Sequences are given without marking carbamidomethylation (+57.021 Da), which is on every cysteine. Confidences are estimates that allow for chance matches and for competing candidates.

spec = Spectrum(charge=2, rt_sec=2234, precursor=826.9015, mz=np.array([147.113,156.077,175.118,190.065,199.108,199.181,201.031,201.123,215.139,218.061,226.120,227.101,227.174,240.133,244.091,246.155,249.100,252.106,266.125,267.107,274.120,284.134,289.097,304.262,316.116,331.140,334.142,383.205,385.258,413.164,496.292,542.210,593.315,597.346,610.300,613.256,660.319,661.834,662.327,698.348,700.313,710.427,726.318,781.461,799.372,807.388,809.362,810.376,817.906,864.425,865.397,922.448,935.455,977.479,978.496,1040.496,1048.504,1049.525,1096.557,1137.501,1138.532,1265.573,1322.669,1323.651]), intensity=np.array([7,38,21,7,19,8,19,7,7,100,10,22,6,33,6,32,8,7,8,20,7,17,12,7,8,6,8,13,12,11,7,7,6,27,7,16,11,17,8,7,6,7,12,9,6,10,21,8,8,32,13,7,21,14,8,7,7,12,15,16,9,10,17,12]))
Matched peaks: 156.077: y1 +H, 284.134: y2 +Q, 383.205: y3 +V, 496.292: y4 +I, 597.346: y5 +T, 710.427: y6 +I, 781.461: y7 +A, 1096.557: y10 +GEE, 1322.669: y12 +PE, 661.834: y12²⁺, 218.061: b2 +GC, 331.140: b3 +I, 266.125: y2-H2O, 267.107: y2-NH3, 190.065: a2, 817.906: prec-H2O²⁺, 316.116: internal-EGE, 542.210: internal-PEGEE
Interpretation: GCIPEGEEAITIVQH
Posterior probability: 0.99
Next best: none found
Theoretical neutral mass: 1651.7876 Da
Error: +0.5 ppm
Explained intensity: 38%
Backbone bonds with an ion: 10 of 14
Order taken from the database: G1-C2, P4-E5, G6-E8

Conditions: Taxonomy: Homo sapiens. Sample conditions: material: whole ejaculate; clinical group: healthy normozoospermic fertile. The proteins were cleaved with trypsin. Which instrument? Q Exactive HF.